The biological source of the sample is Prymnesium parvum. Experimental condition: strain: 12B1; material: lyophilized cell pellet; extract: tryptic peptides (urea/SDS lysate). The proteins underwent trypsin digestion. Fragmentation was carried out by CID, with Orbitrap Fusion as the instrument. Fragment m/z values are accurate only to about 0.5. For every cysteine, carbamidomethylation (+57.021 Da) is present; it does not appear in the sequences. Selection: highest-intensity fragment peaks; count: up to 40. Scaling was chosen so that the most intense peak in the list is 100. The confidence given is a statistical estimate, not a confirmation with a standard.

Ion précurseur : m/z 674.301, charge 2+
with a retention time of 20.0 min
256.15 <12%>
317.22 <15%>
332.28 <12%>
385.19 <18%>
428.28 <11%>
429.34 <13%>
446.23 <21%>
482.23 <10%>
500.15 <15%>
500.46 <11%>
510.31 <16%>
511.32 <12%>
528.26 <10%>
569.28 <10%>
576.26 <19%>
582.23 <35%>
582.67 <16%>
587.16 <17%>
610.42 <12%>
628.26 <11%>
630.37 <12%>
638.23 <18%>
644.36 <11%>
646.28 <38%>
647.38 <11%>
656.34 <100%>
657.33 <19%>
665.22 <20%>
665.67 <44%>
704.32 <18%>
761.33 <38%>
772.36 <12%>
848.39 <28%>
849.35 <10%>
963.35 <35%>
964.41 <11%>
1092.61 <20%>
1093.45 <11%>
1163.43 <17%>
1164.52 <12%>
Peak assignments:
332.28 y4
576.26 y6 +DE
704.32 y8 +GA
761.33 y9 +G
848.39 y10 +S
963.35 y11 +D
1163.43 y13 +AE
582.23 y13^2
256.15 b3 +ALA
385.19 b4 +E
500.15 b5 +D
587.16 b6 +S
644.36 b7 +G
772.36 b9 +GA
482.23 b5-H2O
569.28 b6-H2O
665.67 parent-H2O^2
849.35 y10 isotope
964.41 y11 isotope
1164.52 y13 isotope
Candidate: ALAEDSGGADEGGAK
Confidence in the match: 99%
Mods: none | Monoisotopic mass: 1346.5950 Da | Intensity explained: 49% | Protein match: Branchpoint-bridging protein (AB1Y20_014541, A0AB34IDP9) | Protein positions: 60-74